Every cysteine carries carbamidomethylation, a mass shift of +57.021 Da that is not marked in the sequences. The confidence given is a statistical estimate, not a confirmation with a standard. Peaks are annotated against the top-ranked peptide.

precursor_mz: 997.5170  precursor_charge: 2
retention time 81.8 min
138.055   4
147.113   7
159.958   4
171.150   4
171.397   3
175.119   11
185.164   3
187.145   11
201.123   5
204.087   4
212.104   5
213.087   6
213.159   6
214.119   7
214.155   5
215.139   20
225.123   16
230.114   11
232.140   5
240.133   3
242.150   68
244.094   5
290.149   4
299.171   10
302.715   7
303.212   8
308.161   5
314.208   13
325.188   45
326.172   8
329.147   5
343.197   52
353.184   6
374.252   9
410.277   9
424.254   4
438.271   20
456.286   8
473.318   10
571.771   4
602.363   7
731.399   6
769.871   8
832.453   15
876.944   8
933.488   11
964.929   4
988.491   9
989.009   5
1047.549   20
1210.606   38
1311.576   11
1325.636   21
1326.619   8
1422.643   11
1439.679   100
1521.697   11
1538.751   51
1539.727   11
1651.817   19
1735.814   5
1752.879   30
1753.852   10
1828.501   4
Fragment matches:
1439.679 y12
242.150 b2
343.197 b3
1538.751 y13
325.188 b3-18
1210.606 y10
1752.879 y15
1325.636 y11
438.271 b4-18
215.139 int TL
1047.549 y9
1651.817 y14
225.123 b2-17
832.453 y7
314.208 int TLV
933.488 y8
1422.643 y12-17
1521.697 b13
187.145 int TL-28
230.114 int QT
473.318 y4
374.252 y3
876.944 y15^2
303.212 y2
456.286 b4
326.172 b3-17
769.871 y13^2
602.363 y5
147.113 y1
214.119 int VN
213.159 int LV
731.399 y6
212.104 int QT-18
214.155 a2
989.009 parent-17^2
329.147 int VND
185.164 int LV-28
Best hit: LQTLVNDYNTTEEVARK
Estimated confidence: confident, 99%
Modified residues: none
Elemental formula: C85H140N24O31
Precursor mass error: +3.9 ppm
Share of listed intensity explained: 81%
Cleavages seen: 15 of 16

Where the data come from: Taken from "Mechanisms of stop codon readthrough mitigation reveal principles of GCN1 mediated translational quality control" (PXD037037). Species listed for the study: Caenorhabditis elegans and Homo sapiens. Enzyme used for proteolysis: trypsin. The mass spectrometer used was Q Exactive HF, with HCD as the fragmentation method.